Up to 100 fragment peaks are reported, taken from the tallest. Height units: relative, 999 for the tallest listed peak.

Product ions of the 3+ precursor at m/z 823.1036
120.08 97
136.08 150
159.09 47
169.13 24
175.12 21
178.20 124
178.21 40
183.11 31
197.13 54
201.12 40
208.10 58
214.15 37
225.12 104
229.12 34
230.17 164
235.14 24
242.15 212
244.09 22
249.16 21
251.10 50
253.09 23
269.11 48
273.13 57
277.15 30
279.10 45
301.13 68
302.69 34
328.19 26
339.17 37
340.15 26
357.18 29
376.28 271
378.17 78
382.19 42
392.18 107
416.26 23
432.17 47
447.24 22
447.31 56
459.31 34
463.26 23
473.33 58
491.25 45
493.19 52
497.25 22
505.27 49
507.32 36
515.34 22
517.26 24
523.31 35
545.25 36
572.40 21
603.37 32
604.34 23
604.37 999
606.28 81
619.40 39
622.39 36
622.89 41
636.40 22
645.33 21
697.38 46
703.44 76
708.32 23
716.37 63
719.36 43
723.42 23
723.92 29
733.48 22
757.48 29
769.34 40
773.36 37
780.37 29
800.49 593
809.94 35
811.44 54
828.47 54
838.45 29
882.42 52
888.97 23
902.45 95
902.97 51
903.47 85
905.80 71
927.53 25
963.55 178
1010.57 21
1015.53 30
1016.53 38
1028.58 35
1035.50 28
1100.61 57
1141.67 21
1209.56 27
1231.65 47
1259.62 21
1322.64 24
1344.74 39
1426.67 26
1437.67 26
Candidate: LQLDYVDLYIMHYPVPMK[TMT6plex] (prob. 95%)
PTMs: a TMT 6/10/11-plex tag on K18 | Formula: C114[13C]4H180N23[15N]O29S2 | Theoretical neutral mass: 2466.2894 Da | Precursor mass error: -0.2 ppm | Intensity explained: 62% | Bond coverage: 10 of 17 | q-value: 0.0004 | Protein: Aldo-keto reductase family 1 member C13 (Akr1c13, Q8VC28) | Protein's organism: Mus musculus | Precursor neutral mass: 2466.289 Da | Stretches of unproven order: L1-Q2, L3-Y9
Fragment annotation: 136.08 Imm-Y, 169.13 internal PV-CO, 197.13 internal PV, 201.12 internal LD-CO, 214.15 a2, 225.12 b2-NH3, 229.12 internal LD, 230.17 whole tag, 242.15 b2, 249.16 internal LY-CO, 251.10 internal DY-CO, 269.11 internal MH, 273.13 internal HY-CO, 277.15 internal LY, 279.10 internal DY, 301.13 internal HY, 302.69 y3^2, 328.19 internal VDL, 357.18 internal QLD, 376.28 y1, 378.17 internal DYV, 382.19 internal IMH, 392.18 internal LDY, 432.17 internal MHY, 491.25 internal LDYV, 493.19 internal DYVD, 497.25 internal HYPV, 505.27 internal DLYI, 507.32 y2, 545.25 internal YIMH, 604.37 y3, 703.44 y4, 800.49 y5, 963.55 y6, 1100.61 y7, 1231.65 y8, 1344.74 y9

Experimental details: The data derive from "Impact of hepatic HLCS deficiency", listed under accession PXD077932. The sample derives from Mus musculus. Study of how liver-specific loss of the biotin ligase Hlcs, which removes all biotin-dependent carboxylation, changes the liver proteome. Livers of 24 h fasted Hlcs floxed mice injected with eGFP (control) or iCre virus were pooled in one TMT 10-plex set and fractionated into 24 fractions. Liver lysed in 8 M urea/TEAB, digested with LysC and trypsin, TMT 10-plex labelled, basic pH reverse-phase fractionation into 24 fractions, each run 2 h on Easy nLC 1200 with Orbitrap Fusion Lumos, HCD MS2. Sample details: run type: fraction series; material: liver; genotype: Hlcs floxed; time: 24 h fasted; tmt mix: eGFP-injected control and iCre-injected Hlcs liver knockout; fraction: 8. The peptides result from digestion with trypsin. Instrument: Orbitrap Fusion Lumos (fragmentation by HCD).